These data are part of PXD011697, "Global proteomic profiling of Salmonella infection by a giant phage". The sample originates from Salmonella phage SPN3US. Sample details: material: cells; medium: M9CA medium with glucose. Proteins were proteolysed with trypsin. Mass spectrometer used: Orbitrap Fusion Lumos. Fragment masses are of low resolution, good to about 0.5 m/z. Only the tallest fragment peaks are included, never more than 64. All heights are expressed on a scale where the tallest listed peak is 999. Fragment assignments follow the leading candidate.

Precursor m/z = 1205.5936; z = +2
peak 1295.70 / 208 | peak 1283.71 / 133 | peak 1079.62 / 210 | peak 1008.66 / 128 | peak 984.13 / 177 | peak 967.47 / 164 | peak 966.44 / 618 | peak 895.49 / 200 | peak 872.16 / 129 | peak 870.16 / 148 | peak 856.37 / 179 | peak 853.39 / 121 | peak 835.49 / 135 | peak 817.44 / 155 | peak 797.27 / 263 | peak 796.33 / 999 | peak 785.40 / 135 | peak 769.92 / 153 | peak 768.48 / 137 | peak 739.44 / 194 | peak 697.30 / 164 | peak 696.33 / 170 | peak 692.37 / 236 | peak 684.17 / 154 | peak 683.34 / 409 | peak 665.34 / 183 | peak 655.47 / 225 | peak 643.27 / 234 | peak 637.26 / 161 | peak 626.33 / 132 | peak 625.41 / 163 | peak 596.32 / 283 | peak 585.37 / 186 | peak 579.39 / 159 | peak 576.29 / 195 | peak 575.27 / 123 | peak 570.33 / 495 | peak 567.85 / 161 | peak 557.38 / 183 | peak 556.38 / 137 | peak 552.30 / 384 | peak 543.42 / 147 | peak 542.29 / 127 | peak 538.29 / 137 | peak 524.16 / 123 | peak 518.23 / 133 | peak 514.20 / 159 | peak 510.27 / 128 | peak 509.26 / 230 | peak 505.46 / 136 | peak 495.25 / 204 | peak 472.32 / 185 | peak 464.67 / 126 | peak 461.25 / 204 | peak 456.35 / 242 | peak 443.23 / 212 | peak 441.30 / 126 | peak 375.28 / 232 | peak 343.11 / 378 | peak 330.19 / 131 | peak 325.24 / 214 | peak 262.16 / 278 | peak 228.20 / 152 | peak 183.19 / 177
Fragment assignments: 461.25 [y4], 576.29 [y5 +D], 739.44 [y6 +Y], 796.33 [y7 +G], 895.49 [y8 +V], 966.44 [y9 +A], 1079.62 [y10 +I], 1295.70 [y12 +SE], 343.11 [b4], 456.35 [b5 +L], 570.33 [b7 +GG], 683.34 [b8 +L], 330.19 [y3-NH3], 495.25 [b6-H2O], 552.30 [b7-H2O], 665.34 [b8-H2O], 853.39 [b10-H2O], 542.29 [a7], 684.17 [b8 iso1], 797.27 [y7 iso1], 967.47 [y9 iso1]
Call: (+43.01)-AGNGLGGLSTMLSEIAVGYDNSLK (85%); alternatively anything else (15%)
Elemental formula: C102H168N28O37S; Explained intensity: 46%; Taxon: Salmonella phage; Order taken from the database: A1-G4, S9-L12, S13-E14, N21-K24